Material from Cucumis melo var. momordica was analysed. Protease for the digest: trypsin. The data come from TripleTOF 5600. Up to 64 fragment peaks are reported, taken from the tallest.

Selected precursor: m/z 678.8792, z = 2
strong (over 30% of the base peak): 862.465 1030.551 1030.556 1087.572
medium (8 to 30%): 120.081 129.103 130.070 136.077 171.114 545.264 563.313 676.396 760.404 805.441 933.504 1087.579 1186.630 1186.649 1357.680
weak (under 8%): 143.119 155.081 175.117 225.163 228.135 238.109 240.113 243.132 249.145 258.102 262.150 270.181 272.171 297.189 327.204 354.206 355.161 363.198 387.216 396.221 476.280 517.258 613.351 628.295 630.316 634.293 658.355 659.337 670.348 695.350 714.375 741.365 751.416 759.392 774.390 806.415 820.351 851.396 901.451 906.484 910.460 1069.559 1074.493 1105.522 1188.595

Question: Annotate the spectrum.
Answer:
- y1 +R, 175.117
- y2 +S, 262.150
- y3 +T, 363.198
- y4 +L, 476.280
- y5 +S, 563.313
- y6 +L, 676.396
- y7 +E, 805.441
- y8 +G, 862.465
- y9 +A, 933.504
- y10 +P, 1030.551
- y11 +G, 1087.572
- y12 +V, 1186.649
- b2 +VA, 171.114
- b3 +V, 270.181
- b4 +G, 327.204
- y11-H2O, 1069.559
- a2, 143.119
- int GP, 155.081
- int AVG, 228.135
- int EL, 243.132
- int PAGE, 355.161

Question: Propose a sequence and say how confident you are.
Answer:
1. VAVGPAGELSLTSR (99%)

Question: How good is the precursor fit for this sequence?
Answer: The deviation from the calculated m/z of 678.8777 is +2.2 ppm.

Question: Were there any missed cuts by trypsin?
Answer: No, none.